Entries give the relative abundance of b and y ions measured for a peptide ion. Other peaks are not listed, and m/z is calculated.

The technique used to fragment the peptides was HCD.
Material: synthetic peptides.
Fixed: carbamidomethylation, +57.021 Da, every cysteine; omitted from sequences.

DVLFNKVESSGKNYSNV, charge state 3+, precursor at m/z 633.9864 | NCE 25
118.086 (0.19)(y1) 215.103 (0.68)(b2) 232.129 (0.14)(y2)
319.161 (0.03)(y3) 328.187 (0.27)(b3) 359.200 (0.02)(b6(2+))
473.256 (0.03)(b8(2+)) 475.255 (0.06)(b4) 478.228 (0.02)(y9(2+))
589.298 (0.04)(b5) 656.331 (0.04)(y12(2+)) 709.867 (0.02)(b13(2+))
713.352 (0.18)(y13(2+)) 717.393 (0.04)(b6) 781.384 (0.11)(y7)
786.886 (0.60)(y14(2+)) 791.399 (0.06)(b14(2+)) 816.461 (0.11)(b7)
834.915 (0.32)(b15(2+)) 843.428 (1.00)(y15(2+)) 868.416 (0.06)(y8)
891.936 (0.34)(b16(2+)) 945.504 (0.11)(b8) 955.448 (0.09)(y9)
1084.491 (0.06)(y10) 1119.568 (0.02)(b10) 1183.559 (0.03)(y11)

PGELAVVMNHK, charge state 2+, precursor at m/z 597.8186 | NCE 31
147.113 (0.13)(y1) 155.081 (0.31)(b2) 284.124 (1.00)(b3)
284.172 (0.14)(y2) 397.208 (0.45)(b4) 398.215 (0.20)(y3)
399.718 (0.02)(y7(2+)) 468.245 (0.39)(b5) 520.781 (0.03)(y9(2+))
524.766 (0.03)(b10(2+)) 529.255 (0.28)(y4) 549.292 (0.09)(y10(2+))
567.314 (0.20)(b6) 628.324 (0.48)(y5) 666.382 (0.09)(b7)
727.392 (0.50)(y6) 797.423 (0.02)(b8) 798.429 (0.67)(y7)
911.513 (0.28)(y8) 1040.556 (0.12)(y9) 1048.524 (0.03)(b10)
1097.577 (0.25)(y10)

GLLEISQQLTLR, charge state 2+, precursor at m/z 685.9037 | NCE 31
171.113 (0.19)(b2) 175.119 (0.21)(y1) 284.197 (0.31)(b3)
288.203 (0.09)(y2) 389.251 (0.18)(y3) 413.239 (0.28)(b4)
479.788 (0.03)(y8(2+)) 502.335 (0.12)(y4) 526.324 (0.03)(b5)
613.356 (0.03)(b6) 630.393 (0.18)(y5) 741.414 (0.03)(b7)
758.452 (0.21)(y6) 845.484 (1.00)(y7) 958.568 (0.58)(y8)
1087.611 (0.40)(y9) 1200.695 (0.07)(y10)

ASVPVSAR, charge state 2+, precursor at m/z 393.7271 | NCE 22
159.076 (0.05)(b2) 258.145 (0.03)(b3) 265.158 (0.96)(y5(2+))
314.692 (0.15)(y6(2+)) 333.188 (0.05)(y3) 432.257 (0.04)(y4)
529.309 (1.00)(y5) 628.378 (0.04)(y6)

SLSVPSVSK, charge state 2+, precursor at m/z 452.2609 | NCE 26
147.113 (0.04)(y1) 201.123 (0.26)(b2) 234.145 (0.04)(y2)
259.153 (0.02)(y5(2+)) 288.155 (0.08)(b3) 333.213 (0.02)(y3)
517.298 (0.63)(y5) 616.366 (0.10)(y6) 703.398 (1.00)(y7)

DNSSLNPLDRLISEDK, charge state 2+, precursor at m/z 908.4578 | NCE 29
147.113 (0.33)(y1) 230.077 (0.24)(b2) 262.140 (0.56)(y2)
317.109 (0.11)(b3) 391.182 (0.12)(y3) 404.141 (0.14)(b4)
478.214 (0.82)(y4) 517.225 (0.09)(b5) 556.770 (0.03)(b10(2+))
591.298 (0.16)(y5) 593.327 (0.10)(y10(2+)) 631.268 (0.13)(b6)
650.349 (0.16)(y11(2+)) 704.383 (0.04)(y6) 706.891 (0.10)(y12(2+))
750.407 (0.13)(y13(2+)) 793.923 (0.18)(y14(2+)) 835.405 (0.04)(b15(2+))
850.944 (0.57)(y15(2+)) 860.484 (0.42)(y7) 956.432 (0.06)(b9)
975.511 (0.12)(y8) 1088.595 (0.05)(y9) 1112.533 (0.07)(b10)
1185.647 (1.00)(y10) 1225.617 (0.14)(b11) 1299.690 (0.41)(y11)
1338.701 (0.48)(b12) 1412.774 (0.13)(y12) 1425.733 (0.11)(b13)
1499.806 (0.07)(y13) 1554.776 (0.23)(b14) 1669.803 (0.23)(b15)

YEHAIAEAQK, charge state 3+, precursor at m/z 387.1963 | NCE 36
147.113 (0.37)(y1) 215.590 (0.04)(b3(2+)) 251.108 (0.02)(b4(2+))
275.171 (0.16)(y2) 293.113 (0.02)(b2) 346.208 (0.39)(y3)
430.172 (1.00)(b3) 434.238 (0.04)(y8(2+)) 475.251 (0.18)(y4)
501.209 (0.41)(b4) 546.288 (0.27)(y5) 614.293 (0.09)(b5)
659.372 (0.06)(y6) 685.330 (0.05)(b6) 730.409 (0.08)(y7)
814.373 (0.01)(b7)